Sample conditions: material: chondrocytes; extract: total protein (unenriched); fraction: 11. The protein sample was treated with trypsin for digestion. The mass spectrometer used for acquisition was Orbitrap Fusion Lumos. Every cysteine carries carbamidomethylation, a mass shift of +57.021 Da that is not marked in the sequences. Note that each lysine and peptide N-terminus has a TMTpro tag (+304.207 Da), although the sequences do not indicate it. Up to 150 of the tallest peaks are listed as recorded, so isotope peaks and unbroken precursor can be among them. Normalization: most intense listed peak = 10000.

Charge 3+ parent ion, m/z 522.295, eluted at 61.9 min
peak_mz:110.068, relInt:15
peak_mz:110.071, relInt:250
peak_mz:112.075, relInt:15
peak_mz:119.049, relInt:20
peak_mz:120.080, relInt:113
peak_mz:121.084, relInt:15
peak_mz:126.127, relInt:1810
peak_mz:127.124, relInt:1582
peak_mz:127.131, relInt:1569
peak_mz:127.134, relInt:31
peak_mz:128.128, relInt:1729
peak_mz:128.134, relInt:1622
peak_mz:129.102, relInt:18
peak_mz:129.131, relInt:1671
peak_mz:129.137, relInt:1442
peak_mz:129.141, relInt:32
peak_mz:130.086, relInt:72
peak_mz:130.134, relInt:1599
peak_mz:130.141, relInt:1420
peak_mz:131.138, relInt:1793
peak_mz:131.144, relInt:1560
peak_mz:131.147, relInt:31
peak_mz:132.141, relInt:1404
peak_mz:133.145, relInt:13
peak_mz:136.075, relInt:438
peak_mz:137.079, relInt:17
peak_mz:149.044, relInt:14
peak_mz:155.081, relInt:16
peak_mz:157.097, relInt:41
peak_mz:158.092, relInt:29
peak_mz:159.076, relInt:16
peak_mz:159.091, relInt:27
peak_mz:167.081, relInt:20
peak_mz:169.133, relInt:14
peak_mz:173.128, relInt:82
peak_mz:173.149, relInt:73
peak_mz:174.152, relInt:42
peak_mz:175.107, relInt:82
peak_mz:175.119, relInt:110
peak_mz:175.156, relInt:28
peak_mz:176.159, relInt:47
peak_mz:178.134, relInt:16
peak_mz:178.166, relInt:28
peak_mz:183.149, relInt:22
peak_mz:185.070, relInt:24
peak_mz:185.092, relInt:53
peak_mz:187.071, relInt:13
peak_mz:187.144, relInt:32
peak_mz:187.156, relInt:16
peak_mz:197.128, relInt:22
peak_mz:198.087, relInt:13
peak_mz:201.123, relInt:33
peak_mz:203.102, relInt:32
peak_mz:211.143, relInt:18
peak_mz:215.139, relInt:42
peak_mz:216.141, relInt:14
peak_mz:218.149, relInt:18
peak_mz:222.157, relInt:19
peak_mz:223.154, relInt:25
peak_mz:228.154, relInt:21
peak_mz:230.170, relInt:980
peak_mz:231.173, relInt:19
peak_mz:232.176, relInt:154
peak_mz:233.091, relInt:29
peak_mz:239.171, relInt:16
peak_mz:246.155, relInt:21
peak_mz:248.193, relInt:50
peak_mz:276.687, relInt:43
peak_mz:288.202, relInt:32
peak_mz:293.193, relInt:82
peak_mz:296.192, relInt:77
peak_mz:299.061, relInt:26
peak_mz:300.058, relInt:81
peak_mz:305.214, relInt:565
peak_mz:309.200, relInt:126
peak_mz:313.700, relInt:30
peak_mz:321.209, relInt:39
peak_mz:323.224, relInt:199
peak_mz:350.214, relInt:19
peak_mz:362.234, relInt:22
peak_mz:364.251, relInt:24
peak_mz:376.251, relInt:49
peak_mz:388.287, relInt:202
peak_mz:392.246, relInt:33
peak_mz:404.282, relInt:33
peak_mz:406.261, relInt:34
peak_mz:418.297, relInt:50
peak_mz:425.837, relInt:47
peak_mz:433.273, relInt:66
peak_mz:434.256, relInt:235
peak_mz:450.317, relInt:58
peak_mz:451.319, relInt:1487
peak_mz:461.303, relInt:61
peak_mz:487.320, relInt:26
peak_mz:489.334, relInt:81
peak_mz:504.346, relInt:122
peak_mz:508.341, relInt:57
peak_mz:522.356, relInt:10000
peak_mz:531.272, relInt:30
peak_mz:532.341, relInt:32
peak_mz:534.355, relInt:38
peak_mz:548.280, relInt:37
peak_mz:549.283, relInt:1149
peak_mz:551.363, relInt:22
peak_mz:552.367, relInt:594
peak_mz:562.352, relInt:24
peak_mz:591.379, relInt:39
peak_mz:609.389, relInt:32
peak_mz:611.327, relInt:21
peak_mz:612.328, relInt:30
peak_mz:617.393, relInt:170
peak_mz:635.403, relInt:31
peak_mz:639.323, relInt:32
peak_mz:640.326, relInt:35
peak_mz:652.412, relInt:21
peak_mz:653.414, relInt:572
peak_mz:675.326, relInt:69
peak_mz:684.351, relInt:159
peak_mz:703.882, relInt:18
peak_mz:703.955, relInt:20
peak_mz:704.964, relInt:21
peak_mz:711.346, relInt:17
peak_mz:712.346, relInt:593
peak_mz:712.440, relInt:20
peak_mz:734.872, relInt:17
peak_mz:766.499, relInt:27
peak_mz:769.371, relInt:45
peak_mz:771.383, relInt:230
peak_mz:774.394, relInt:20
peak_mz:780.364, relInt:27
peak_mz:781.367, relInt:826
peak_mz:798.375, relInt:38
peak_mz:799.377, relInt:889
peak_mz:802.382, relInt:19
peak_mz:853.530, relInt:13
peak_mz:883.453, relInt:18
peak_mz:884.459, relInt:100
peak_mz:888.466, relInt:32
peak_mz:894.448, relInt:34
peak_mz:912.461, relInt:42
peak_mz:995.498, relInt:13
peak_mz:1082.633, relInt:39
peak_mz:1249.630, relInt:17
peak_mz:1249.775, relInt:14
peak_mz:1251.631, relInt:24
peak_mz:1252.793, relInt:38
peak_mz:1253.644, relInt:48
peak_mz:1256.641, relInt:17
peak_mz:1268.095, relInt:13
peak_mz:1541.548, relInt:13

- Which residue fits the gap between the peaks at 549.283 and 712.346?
  Measured gap 163.063 versus residue mass 163.063: a match to tyrosine (Y).

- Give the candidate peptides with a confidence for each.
  EDYSITTK
ID confidence: 99%
Alternatives: none

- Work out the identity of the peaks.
  451.319 = y1; 552.367 = y2; 276.687 = y2²⁺; 653.414 = y3; 766.499 = y4; 853.530 = y5; 434.256 = b1; 549.283 = b2; 712.346 = b3; 799.377 = b4; 912.461 = b5; 534.355 = y2-H2O; 635.403 = y3-H2O; 531.272 = b2-H2O; 781.367 = b4-H2O; 894.448 = b5-H2O; 995.498 = b6-H2O; 406.261 = a1; 684.351 = a3; 771.383 = a4; 173.128 = int SI-CO; 175.107 = int TT-CO; 185.092 = int TT-H2O; 187.144 = int IT-CO; 197.128 = int IT-H2O; 201.123 = int SI; 203.102 = int TT; 215.139 = int IT; 136.075 = immonium Y; 305.214 = intact tag; 126.127 = tag reporter; 127.124 = tag reporter; 127.131 = tag reporter; 127.134 = tag reporter; 128.128 = tag reporter; 128.134 = tag reporter; 129.131 = tag reporter; 129.137 = tag reporter; 129.141 = tag reporter; 130.134 = tag reporter; 130.141 = tag reporter; 131.138 = tag reporter; 131.144 = tag reporter; 131.147 = tag reporter; 132.141 = tag reporter; 133.145 = tag reporter; 137.079 = immonium Y iso1; 216.141 = int IT iso1